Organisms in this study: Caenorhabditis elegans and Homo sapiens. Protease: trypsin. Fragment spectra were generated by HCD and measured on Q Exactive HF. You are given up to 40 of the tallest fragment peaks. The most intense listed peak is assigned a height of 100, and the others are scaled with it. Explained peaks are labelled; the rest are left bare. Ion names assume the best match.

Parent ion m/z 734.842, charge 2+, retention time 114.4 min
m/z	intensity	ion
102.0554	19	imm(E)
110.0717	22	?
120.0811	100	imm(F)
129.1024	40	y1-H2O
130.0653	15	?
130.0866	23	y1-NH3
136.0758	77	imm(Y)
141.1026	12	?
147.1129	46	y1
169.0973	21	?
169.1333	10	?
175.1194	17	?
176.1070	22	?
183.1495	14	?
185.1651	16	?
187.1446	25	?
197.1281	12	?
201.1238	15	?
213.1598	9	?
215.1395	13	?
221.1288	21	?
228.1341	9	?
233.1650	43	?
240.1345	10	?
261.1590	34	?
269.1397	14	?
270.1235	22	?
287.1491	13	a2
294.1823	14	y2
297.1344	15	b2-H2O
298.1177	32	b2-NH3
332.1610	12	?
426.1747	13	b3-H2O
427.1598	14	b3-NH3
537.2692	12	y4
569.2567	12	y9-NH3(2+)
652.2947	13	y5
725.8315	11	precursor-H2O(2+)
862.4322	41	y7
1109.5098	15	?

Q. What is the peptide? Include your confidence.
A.
* QWEYPIDNEFK (confidence 99%)

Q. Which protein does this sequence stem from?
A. Small ribosomal subunit protein mS31 (mrps-31, Q09261, Caenorhabditis elegans), residues 287 to 297.

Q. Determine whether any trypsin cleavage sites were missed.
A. No missed sites.

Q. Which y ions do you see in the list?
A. y1, y2, y4, y5 and y7.